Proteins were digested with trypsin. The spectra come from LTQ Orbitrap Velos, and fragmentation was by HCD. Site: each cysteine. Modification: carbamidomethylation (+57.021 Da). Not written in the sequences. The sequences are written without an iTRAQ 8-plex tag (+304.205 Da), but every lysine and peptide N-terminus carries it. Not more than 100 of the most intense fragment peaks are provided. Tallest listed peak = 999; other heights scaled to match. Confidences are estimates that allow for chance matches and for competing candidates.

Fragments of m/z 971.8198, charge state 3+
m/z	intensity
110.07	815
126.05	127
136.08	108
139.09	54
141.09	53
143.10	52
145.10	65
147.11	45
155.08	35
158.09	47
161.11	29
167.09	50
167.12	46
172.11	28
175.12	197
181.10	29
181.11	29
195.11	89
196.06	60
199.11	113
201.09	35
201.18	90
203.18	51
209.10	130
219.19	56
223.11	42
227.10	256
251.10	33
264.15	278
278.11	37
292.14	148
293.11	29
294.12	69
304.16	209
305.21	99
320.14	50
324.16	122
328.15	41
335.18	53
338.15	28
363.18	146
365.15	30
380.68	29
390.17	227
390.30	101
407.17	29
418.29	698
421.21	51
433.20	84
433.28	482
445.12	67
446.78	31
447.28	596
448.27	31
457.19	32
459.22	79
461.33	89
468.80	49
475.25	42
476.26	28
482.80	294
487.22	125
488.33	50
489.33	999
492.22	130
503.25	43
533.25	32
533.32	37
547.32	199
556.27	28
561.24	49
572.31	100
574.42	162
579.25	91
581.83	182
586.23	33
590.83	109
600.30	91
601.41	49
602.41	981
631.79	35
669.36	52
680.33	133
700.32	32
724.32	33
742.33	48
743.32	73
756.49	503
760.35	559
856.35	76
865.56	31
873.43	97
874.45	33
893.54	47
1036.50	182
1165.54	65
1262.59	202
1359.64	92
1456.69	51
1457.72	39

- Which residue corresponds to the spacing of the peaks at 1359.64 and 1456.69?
  Difference 97.05, in line with proline (P) (residue mass 97.05).

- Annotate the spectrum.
  175.12 -> y1+; 304.16 -> y2+; 433.20 -> y3+; 760.35 -> y6+; 380.68 -> y6++; 873.43 -> y7+; 1036.50 -> y8+; 1165.54 -> y9+; 1262.59 -> y10+; 631.79 -> y10++; 1359.64 -> y11+; 680.33 -> y11++; 1456.69 -> y12+; 418.29 -> b1+; 489.33 -> b2+; 602.41 -> b3+; 756.49 -> b5+; 893.54 -> b6+; 447.28 -> b6++; 482.80 -> b7++; 547.32 -> b8++; 590.83 -> b9++; 158.09 -> y1-NH3+; 742.33 -> y6-H2O+; 743.32 -> y6-NH3+; 581.83 -> b9-H2O++; 390.30 -> a1+; 461.33 -> a2+; 574.42 -> a3+; 865.56 -> a6+; 155.08 -> int PG; 167.12 -> int PP-CO; 181.10 -> int PT-H2O; 181.11 -> int HA-CO; 195.11 -> int PP; 199.11 -> int PT; 201.09 -> int AE; 209.10 -> int HA; 223.11 -> int SY-CO; 227.10 -> int PE; 251.10 -> int SY; 278.11 -> int YN; 292.14 -> int PGH; 293.11 -> int EY; 320.14 -> int HAE-H2O; 324.16 -> int PPE; 328.15 -> int PTE; 338.15 -> int HAE; 363.18 -> int PGHA; 365.15 -> int SYN; 390.17 -> int PEY; 421.21 -> int PPPE; 457.19 -> int PTEE; 475.25 -> int YLPT; 487.22 -> int PPEY; 492.22 -> int PGHAE; 503.25 -> int PEYL; 579.25 -> int PGHAES; 586.23 -> int PTEEE; 600.30 -> int PPEYL; 110.07 -> imm H; 136.08 -> imm Y; 305.21 -> whole tag; 476.26 -> int YLPT isotope

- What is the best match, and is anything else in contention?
    LALPGHAESYNPPPEYLPTEEER	99%

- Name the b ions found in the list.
  b1, b2, b3, b5, b6, b7, b8 and b9.

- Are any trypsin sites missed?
  None were missed.

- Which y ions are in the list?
  y1, y2, y3, y6, y7, y8, y9, y10, y11 and y12.

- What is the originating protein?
  Ribosome biogenesis protein BOP1 (Bop1, Q562C2, Rattus norvegicus), residues 290 to 312.